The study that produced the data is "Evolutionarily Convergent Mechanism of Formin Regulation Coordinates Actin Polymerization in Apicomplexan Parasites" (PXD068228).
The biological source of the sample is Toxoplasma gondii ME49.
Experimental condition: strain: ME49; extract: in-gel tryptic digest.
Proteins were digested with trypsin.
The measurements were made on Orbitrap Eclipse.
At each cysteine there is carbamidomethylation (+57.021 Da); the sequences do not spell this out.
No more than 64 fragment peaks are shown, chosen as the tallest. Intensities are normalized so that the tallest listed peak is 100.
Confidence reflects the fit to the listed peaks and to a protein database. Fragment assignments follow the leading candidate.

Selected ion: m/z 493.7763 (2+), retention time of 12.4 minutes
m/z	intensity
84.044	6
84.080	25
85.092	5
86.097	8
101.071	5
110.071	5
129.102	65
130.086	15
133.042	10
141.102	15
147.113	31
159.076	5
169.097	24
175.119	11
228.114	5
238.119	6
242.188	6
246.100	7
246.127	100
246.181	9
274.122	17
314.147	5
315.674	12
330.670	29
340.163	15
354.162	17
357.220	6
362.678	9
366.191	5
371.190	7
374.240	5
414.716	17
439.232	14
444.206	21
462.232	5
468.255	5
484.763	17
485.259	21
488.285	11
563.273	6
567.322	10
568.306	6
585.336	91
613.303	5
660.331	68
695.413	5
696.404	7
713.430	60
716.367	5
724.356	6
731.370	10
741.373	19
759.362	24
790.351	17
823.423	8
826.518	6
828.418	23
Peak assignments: 147.113 y1 +K | 246.181 y2 +V | 374.240 y3 +Q | 488.285 y4 +N | 585.336 y5 +P | 713.430 y6 +K | 357.220 y6²⁺ | 826.518 y7 +I | 274.122 b2 +CI | 741.373 b6 | 371.190 b6²⁺ | 129.102 y1-H2O | 130.086 y1-NH3 | 568.306 y5-NH3 | 696.404 y6-NH3 | 362.678 b6-NH3²⁺ | 133.042 a1 | 246.127 a2 | 485.259 precursor-NH3²⁺ | 242.188 internal-IK | 340.163 internal-PNQ | 439.232 internal-PNQV | 468.255 internal-KPNQ | 84.044 imm. Q-NH3 | 84.080 imm. K-NH3 | 86.097 imm. L/I | 101.071 imm. Q
ID: CIKPNQVK
Confidence: 99%
Mods: only the fixed ones
Formula: C42H75N13O12S
Theoretical neutral mass: 985.5379 Da
Error: +0.2 ppm
Explained intensity: 59%
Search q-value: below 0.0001
Observed mass: 985.538 Da
Probable co-eluting peptide: GTPAPTSAER [z=2] - 159.076 b2 | 175.119 y1 | 462.232 y4 | 660.331 y6 | 731.370 y7 | 828.418 y8